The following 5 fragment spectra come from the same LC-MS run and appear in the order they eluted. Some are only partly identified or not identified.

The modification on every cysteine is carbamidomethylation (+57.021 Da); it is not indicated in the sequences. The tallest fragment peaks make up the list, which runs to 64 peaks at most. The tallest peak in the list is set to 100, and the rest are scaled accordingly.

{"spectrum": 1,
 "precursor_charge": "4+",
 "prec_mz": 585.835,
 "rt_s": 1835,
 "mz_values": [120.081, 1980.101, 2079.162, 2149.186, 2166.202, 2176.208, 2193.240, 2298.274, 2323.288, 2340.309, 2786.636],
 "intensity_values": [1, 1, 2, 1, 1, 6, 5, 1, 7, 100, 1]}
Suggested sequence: FPVGRVHRLLRKGNYSERVG
Confidence: 0.60
Annotated peaks:
ion	m/z
imm F	120.081
y17-NH3	1980.101
y18-NH3	2079.162
b18-NH3	2149.186
b18	2166.202
y19-NH3	2176.208
y19	2193.240
prec	2340.309

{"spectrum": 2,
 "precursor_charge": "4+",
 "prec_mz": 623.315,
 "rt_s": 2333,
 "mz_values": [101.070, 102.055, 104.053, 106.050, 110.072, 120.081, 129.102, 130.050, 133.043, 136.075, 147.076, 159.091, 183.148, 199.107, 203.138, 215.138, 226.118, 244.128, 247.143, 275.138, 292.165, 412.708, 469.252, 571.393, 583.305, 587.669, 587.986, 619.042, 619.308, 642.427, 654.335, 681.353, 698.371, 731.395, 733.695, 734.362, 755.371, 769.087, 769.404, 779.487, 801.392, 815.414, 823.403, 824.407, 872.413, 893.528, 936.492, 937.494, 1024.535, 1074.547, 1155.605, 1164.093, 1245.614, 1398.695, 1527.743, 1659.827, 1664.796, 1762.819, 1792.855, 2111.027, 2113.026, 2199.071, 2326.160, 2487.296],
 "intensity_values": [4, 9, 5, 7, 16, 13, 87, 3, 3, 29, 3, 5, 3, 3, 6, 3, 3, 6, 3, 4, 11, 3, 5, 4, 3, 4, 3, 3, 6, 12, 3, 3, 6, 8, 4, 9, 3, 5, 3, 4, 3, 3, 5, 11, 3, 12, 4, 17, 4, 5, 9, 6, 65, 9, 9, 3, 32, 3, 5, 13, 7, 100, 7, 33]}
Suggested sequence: YKSGVYKHEAGDMMGGHAIRILG
Confidence: 0.90
Matched intensity: 51%
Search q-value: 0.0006
From protein: Cathepsin B (Ctsb, P10605)
Position in protein: 262-284
Annotated peaks:
ion	m/z
imm E	102.055
imm M	104.053
imm H	110.072
imm Y	136.075
internal SGV-H2O	226.118
internal SGV	244.128
b2-NH3	275.138
b2	292.165
y5	571.393
y6	642.427
y21+++	733.695
y15-H2O++	755.371
y7	779.487
y9	893.528
y11	1155.605
y22++	1164.093
prec++	1245.614
y14	1398.695
y15	1527.743
y16	1664.796
y21	2199.071

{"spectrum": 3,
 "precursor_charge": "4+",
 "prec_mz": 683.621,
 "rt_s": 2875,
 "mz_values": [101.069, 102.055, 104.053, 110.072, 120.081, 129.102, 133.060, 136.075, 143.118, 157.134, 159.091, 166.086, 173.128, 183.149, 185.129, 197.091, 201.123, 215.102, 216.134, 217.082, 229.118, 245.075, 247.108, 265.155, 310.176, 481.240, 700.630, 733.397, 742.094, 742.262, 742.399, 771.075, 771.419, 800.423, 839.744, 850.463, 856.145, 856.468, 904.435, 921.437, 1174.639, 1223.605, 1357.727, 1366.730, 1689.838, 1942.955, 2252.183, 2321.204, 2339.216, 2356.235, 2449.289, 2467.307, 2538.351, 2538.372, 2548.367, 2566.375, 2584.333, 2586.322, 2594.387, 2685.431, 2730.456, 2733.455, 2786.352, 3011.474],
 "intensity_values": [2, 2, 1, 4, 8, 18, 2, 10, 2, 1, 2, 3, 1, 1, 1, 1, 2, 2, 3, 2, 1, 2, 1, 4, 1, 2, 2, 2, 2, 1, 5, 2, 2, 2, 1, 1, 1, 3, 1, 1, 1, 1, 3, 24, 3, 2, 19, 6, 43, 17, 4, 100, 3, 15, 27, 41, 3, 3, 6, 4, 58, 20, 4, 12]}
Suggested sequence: MFRLNNQYRPTGPNPRVPLSKVF
Confidence: 0.90
Matched intensity: 56%
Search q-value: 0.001
From protein: Myeloperoxidase (Mpo, P11247)
Position in protein: 483-505
Annotated peaks:
ion	m/z
imm Q	101.069
imm M	104.053
imm F	120.081
imm Y	136.075
y1	166.086
internal LS-CO	173.128
internal LS	201.123
internal SK	216.134
y2	265.155
b7	904.435
b9	1223.605
b14	1689.838
b19	2252.183
b20-H2O	2321.204
b20	2339.216
b21-H2O	2449.289
b21	2467.307
a22	2538.372
b22-H2O	2548.367
b22	2566.375

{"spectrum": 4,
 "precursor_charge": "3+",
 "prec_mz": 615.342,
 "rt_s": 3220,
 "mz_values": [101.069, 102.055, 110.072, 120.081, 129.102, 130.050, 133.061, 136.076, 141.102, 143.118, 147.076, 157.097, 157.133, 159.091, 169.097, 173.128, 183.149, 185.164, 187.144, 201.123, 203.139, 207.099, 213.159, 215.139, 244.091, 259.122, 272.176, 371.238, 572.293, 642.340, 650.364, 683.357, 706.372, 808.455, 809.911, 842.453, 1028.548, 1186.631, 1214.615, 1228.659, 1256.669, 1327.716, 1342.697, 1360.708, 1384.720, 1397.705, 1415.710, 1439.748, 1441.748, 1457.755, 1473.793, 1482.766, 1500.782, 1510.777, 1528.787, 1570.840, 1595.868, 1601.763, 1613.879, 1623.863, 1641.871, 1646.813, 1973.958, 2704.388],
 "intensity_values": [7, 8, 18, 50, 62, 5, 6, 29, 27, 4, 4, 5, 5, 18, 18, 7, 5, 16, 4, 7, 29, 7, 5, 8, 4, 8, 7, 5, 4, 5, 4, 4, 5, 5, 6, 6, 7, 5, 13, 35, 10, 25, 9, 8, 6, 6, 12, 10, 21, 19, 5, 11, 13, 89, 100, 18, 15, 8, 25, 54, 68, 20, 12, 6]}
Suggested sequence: APPERKYSVWIGGSILA
Confidence: 0.99
Matched intensity: 54%
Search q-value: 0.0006
Annotated peaks:
ion	m/z
imm E	102.055
imm Y	136.076
a2	141.102
imm W	159.091
b2	169.097
internal SI-CO	173.128
internal SI	201.123
y2	203.139
b7	842.453
b9	1028.548
a10	1186.631
b10	1214.615
b11	1327.716
b12	1384.720
b13	1441.748
b14-H2O	1510.777
b14	1528.787
a15	1613.879
b15-H2O	1623.863
b15	1641.871

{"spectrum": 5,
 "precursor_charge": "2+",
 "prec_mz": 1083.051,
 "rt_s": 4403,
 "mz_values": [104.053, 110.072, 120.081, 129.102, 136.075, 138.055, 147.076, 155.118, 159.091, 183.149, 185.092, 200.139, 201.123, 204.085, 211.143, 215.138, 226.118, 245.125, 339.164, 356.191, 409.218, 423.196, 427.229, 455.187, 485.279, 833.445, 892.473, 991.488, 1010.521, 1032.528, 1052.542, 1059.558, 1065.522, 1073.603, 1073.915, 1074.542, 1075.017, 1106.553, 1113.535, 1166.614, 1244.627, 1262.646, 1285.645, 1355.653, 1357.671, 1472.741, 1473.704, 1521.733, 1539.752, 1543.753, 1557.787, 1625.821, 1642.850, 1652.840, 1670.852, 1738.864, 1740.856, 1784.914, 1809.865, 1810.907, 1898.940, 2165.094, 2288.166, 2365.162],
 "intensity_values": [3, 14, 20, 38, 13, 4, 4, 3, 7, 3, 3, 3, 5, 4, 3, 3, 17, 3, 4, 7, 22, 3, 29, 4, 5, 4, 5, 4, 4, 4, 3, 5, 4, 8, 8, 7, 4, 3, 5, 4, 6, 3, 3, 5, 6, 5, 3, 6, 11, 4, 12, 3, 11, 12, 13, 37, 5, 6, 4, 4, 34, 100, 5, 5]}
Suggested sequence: (ac)-ANKAPSQMERSITTIIDTF
Confidence: 0.90
Matched intensity: 56%
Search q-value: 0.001
From protein: Protein S100-A9 (S100a9, P31725)
Position in protein: 2-20
Annotated peaks:
ion	m/z
imm M	104.053
imm F	120.081
b3-NH3	339.164
b3	356.191
b4-H2O	409.218
b4	427.229
b16++	892.473
b18-H2O++	991.488
y9	1010.521
prec-NH3++	1074.542
b12	1355.653
b14-H2O	1539.752
b14	1557.787
a15	1642.850
b15-H2O	1652.840
b15	1670.852
y15	1738.864
b17	1898.940
prec	2165.094

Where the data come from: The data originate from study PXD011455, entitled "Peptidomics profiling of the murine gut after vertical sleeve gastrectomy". The origin of the sample is Mus musculus. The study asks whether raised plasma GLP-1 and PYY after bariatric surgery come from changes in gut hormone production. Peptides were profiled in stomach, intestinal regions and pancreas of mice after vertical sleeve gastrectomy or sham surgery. The sample: extract: 80% acetonitrile supernatant, HLB solid phase extraction, reduced and alkylated peptides. No enzymatic digestion preceded the measurement of these peptides. Run on Q Exactive.